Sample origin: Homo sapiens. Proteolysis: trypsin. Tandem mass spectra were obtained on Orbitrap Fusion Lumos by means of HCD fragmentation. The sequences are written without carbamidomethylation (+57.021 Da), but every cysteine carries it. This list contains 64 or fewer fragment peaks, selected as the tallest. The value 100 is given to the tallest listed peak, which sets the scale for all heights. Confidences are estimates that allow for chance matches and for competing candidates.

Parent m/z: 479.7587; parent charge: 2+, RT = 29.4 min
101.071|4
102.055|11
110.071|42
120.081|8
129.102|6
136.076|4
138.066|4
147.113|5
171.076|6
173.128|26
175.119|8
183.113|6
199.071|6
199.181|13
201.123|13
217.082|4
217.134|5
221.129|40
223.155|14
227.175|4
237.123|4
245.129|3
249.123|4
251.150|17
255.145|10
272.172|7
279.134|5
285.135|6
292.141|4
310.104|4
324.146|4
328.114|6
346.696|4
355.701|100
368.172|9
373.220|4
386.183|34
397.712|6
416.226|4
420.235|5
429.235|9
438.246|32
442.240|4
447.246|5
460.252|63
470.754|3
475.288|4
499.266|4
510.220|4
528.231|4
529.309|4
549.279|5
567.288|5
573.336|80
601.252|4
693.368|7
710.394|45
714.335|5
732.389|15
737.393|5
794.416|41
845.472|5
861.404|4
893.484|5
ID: QWALSTPR, 99%
Modifications: none
Chemical formula: C43H67N13O12
Precursor error: -0.4 ppm
Share of listed intensity explained: 28%
Backbone bonds with an ion: 5 of 7
Protein: Dynein axonemal heavy chain 1 (DNAH1, Q9P2D7)
Protein's organism: Homo sapiens
Neutral mass: 957.503 Da
Residues whose order the peaks leave open: Q1-A3
Fragment ions:
  101.071 a(1)
  175.119 y(1)
  255.145 y(2)-NH3
  272.172 y(2)
  368.172 b(3)-H2O
  373.220 y(3)
  386.183 b(3)
  442.240 y(4)-H2O
  460.252 y(4)
  470.754 precursor-H2O^2+
  499.266 b(4)
  573.336 y(5)